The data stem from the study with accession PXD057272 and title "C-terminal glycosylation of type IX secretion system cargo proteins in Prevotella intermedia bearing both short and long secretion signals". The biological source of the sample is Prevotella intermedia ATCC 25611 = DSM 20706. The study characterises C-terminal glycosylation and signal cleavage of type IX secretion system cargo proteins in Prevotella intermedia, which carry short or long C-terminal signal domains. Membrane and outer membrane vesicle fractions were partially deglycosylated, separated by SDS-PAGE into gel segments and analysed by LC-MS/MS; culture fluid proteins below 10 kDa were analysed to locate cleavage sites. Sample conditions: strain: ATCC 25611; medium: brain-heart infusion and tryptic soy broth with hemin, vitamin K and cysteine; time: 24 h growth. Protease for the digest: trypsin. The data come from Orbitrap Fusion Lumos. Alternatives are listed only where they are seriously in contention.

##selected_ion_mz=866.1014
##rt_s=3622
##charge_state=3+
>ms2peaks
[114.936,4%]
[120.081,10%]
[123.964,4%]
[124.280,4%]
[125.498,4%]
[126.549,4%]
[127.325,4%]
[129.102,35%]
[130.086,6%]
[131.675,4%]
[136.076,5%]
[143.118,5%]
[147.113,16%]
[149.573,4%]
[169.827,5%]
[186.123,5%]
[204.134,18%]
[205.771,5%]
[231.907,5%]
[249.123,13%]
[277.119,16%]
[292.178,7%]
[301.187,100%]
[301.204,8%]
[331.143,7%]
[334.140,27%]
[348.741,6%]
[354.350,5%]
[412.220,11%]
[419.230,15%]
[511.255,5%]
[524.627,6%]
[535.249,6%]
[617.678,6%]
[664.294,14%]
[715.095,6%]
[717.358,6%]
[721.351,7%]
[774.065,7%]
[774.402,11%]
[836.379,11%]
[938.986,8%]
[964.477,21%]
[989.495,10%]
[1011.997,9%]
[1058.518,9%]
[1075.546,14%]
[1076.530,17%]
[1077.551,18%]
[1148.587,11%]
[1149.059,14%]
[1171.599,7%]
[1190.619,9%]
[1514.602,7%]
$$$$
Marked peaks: y(1) +K = 147.113 | y(2) +G = 204.134 | y(3) +P = 301.187 | y(7) = 721.351 | y(8) +D = 836.379 | y(9) +K = 964.477 | y(10) +I = 1077.551 | y(11) +A = 1148.587 | y(20)++ = 1075.546 | y(22)+++ +GI = 774.065 | b(2) +FE = 277.119 | b(3) +G = 334.140 | b(9) = 989.495 | b(10) +S = 1076.530 | y(1)-H2O = 129.102 | y(1)-NH3 = 130.086 | y(2)-H2O = 186.123 | y(4)-H2O = 412.220 | b(10)-H2O = 1058.518 | b(11)-H2O = 1171.599 | a(2) = 249.123 | internal-MQA = 331.143 | Imm-F = 120.081 | Imm-Y = 136.076 | y(22)+++ isotope = 774.402
Interpretation: FEGIKDALDSIMQAIKDAGYEPGK - confident, 99%
Modified residues: none; Chemical formula: C115H182N28O38S; Error: -2.6 ppm; Explained intensity: 68%; Backbone bonds with an ion: 13 of 23; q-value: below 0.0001; Stretches of unproven order: F1-E2, K5-D9, I11-Q13, A18-E21